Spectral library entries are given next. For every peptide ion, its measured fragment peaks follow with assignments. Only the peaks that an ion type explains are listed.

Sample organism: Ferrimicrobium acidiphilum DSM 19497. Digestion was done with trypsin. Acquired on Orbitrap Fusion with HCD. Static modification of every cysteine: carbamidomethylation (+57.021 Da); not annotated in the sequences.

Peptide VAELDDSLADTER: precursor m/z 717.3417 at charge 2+
(1334.607, 14)[y12] (1263.576, 32)[y11] (1134.532, 52)[y10] (1021.447, 100)[y9] (1003.430, 6)[y9-H2O]
(906.421, 43)[y8] (791.393, 34)[y7] (704.360, 19)[y6] (591.275, 37)[y5] (520.239, 16)[y4]
(405.211, 13)[y3] (300.156, 36)[b3] (201.087, 8)[int AE] (175.119, 6)[y1] (171.113, 31)[b2]
(143.118, 17)[a2]
P(correct): 0.99

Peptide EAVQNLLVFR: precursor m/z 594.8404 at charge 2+
(988.593, 27)[y8] (889.525, 96)[y7] (872.498, 28)[y7-NH3] (761.466, 100)[y6] (744.439, 5)[y6-NH3]
(647.423, 36)[y5] (637.330, 18)[b6-H2O] (534.340, 53)[y4] (524.247, 8)[b5-H2O] (421.255, 39)[y3]
(322.186, 27)[y2] (300.156, 5)[b3] (299.171, 6)[int AVQ] (282.144, 11)[b3-H2O] (243.108, 6)[int QN]
(228.133, 16)[int VQ] (201.086, 36)[b2] (200.139, 5)[int VQ-CO] (183.075, 10)[b2-H2O] (175.118, 16)[y1]
(173.091, 13)[a2]
P(correct): 0.99

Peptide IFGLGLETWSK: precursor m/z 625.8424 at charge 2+
(1137.595, 32)[y10] (1119.582, 2)[y10-H2O] (990.527, 100)[y9] (972.517, 4)[y9-H2O] (933.505, 13)[y8]
(820.422, 57)[y7] (802.415, 1)[y7-H2O] (763.400, 9)[y6] (650.316, 11)[y5] (632.305, 2)[y5-H2O]
(617.333, 2)[p-NH3++] (521.273, 12)[y4] (467.255, 2)[y8++] (420.225, 8)[y3] (401.204, 2)[int GLET]
(375.205, 1)[int FGLG] (341.219, 2)[int GLGL] (318.182, 28)[b3] (290.187, 1)[a3] (261.160, 17)[b2]
(234.145, 5)[y2] (233.165, 50)[a2] (171.113, 2)[int GL] (147.113, 1)[y1] (143.118, 2)[int GL-CO]
(120.081, 21)[imm F]
P(correct): 0.99